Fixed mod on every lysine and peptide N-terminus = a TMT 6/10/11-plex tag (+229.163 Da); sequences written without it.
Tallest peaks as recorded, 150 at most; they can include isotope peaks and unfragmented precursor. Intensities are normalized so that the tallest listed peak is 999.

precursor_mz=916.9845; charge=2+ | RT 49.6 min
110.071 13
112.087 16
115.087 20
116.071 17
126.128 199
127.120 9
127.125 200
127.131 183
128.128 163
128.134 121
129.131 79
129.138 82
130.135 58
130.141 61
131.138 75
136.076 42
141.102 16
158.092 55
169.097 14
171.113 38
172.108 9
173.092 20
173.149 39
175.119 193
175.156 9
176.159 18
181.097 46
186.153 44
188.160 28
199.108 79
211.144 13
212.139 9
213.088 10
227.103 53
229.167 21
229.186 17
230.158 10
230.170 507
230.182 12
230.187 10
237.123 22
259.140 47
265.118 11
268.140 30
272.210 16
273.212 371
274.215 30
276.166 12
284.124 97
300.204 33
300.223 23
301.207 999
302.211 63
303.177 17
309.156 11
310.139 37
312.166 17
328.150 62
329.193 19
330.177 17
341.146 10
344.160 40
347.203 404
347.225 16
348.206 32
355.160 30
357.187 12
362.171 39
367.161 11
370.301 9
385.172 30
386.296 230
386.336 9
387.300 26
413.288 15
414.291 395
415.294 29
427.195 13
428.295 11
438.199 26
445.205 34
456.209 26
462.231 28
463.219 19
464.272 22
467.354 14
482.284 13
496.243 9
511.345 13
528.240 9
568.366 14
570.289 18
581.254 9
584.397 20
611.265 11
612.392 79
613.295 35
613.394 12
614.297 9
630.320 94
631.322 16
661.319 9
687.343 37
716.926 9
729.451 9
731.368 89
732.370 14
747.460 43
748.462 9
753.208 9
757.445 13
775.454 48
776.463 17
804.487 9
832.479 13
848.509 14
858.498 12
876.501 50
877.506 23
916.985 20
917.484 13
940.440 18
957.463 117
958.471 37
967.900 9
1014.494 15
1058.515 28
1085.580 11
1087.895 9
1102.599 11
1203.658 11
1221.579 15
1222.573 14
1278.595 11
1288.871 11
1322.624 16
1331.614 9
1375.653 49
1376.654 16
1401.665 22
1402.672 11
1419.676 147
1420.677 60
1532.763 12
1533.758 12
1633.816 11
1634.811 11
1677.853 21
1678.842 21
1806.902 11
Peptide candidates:
#1 ALPTYTPETPADATR | 99%
Mods: only the fixed ones
Monoisotopic mass: 1831.9519 Da
Precursor mass error: +1.4 ppm
Share of listed intensity explained: 87%
Bond coverage: 12 of 14
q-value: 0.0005
Protein: transketolase (KIW84_066448, A0A9D4WI64)
Species: Pisum sativum
Annotation: 112.087 R-NH3 immonium | 126.128 tag reporter | 127.120 tag reporter | 127.125 tag reporter | 127.131 tag reporter | 128.128 tag reporter | 128.134 tag reporter | 129.131 tag reporter | 129.138 tag reporter | 130.135 tag reporter | 130.141 tag reporter | 131.138 tag reporter | 136.076 Y immonium | 141.102 int(PA-CO) | 158.092 y1-NH3 | 169.097 int(PA) | 171.113 int(PT-CO) | 173.092 int(AT) | 175.119 y1 | 181.097 int(PT-H2O) | 199.108 int(PT) | 211.144 int(LP) | 227.103 int(PE) | 230.170 cleaved tag | 237.123 int(TY-CO) | 259.140 y2-NH3 | 265.118 int(TY) | 273.212 a1 | 274.215 a1 13C | 276.166 y2 | 284.124 int(PAD) | 301.207 b1 | 302.211 b1 13C | 310.139 int(TPE-H2O) | 328.150 int(TPE) | 329.193 y3-H2O | 330.177 y3-NH3 | 344.160 int(PTY-H2O) | 347.203 y3 | 348.206 y3 13C | 355.160 int(PADA) | 357.187 y7-H2O++ | 362.171 int(PTY) | 385.172 int(TPAD) | 386.296 a2 | 387.300 a2 13C | 414.291 b2 | 415.294 b2 13C | 445.205 y4-NH3 | 456.209 int(PADAT) | 462.231 y4 | 463.219 int(PTYT) | 496.243 int(PETPA) | 511.345 b3 | 584.397 a4 | 611.265 int(PETPAD) | 612.392 b4 | 613.295 y6-NH3 | 613.394 b4 13C | 614.297 y6-NH3 13C | 630.320 y6 | 631.322 y6 13C | 731.368 y7 | 732.370 y7 13C | 747.460 a5 | 748.462 a5 13C | 757.445 b5-H2O | 775.454 b5 | 776.463 b5 13C | 848.509 a6 | 858.498 b6-H2O | 876.501 b6 | 877.506 b6 13C | 916.985 parent++ | 917.484 parent++ 13C | 940.440 y9-NH3 | 957.463 y9 | 958.471 y9 13C | 1058.515 y10 | 1102.599 b8 | 1221.579 y11 | 1222.573 y11 13C | 1322.624 y12 | 1401.665 y13-H2O | 1402.672 y13-H2O 13C | 1419.676 y13 | 1420.677 y13 13C | 1532.763 y14 | 1533.758 y14 13C

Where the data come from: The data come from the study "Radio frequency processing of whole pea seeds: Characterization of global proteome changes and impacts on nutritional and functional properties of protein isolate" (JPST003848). organism=Lathyrus oleraceus subsp. oleraceus. Experimental condition: material: seed protein isolate. Peptides were produced with trypsin as the protease. Setup: Q Exactive, HCD.